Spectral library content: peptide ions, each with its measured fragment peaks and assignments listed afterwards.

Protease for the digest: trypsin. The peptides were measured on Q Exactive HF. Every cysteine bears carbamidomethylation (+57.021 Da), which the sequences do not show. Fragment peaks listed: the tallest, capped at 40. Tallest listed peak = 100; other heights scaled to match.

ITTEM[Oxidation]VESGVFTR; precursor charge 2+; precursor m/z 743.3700
143.117 25
145.097 8
147.112 43
157.133 14
171.112 17
175.119 100 y1
185.128 15
185.165 19
187.143 32 a2
197.128 31 b2-H2O
199.180 7
201.123 29
213.159 16
215.138 50 b2
231.097 7 int(TE)
235.143 14
243.133 7
244.165 8
263.138 7
298.175 16 b3-H2O
423.235 26 y3
579.325 14 y5
666.356 64 y6
795.397 97 y7
894.468 78 y8
977.499 15 y9-CH4SO
1041.498 33 y9
Confidence: 0.99